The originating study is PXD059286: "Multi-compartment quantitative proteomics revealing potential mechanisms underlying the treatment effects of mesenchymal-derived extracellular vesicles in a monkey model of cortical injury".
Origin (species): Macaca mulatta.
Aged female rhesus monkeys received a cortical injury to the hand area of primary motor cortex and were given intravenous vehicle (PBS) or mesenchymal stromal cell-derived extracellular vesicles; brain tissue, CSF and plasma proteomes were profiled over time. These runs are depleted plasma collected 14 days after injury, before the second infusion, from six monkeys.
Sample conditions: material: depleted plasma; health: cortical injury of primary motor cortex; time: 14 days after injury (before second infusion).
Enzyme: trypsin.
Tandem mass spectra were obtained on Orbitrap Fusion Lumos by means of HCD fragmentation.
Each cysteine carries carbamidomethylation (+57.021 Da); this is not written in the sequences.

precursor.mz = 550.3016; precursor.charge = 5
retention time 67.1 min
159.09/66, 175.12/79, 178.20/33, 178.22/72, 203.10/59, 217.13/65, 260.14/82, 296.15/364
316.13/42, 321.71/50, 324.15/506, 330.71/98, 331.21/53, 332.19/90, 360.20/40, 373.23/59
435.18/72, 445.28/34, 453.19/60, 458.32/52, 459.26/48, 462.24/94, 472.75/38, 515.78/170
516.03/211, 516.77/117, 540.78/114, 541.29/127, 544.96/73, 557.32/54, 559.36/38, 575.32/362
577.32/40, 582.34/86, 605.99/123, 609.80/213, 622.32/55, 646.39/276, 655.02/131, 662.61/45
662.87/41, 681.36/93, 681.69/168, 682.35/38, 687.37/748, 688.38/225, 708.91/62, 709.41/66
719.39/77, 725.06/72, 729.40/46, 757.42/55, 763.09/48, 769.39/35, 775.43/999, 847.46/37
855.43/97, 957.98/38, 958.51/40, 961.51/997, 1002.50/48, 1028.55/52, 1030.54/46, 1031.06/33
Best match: TTMKIIPFNRLTIGEGQQHHLGGAK
Posterior probability: 99%
Modified residues: none; Molecular formula: C121H199N37O34S; Calculated mass: 2746.4701 Da; Precursor error: +0.6 ppm; Intensity explained: 31%; Bond coverage: 14 of 24; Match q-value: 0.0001; Neutral mass: 2746.472 Da; Order taken from the database: M3-K4, N9-T12, G14-E15, G16-Q17, G22-K25
Peak assignments: {"203.10": "b2", "316.13": "b3-H2O", "332.19": "y4", "360.20": "y7^2", "373.23": "int MKI", "445.28": "y5", "462.24": "b4", "516.77": "y10^2", "557.32": "b5-H2O", "575.32": "b5", "582.34": "y6", "605.99": "y17^3", "609.80": "y12^2", "655.02": "y18^3", "687.37": "y19^3", "708.91": "b12^2", "709.41": "b12^2 iso1", "719.39": "y7", "725.06": "y20^3", "847.46": "y8", "1028.55": "b9-H2O", "1030.54": "y19^2"}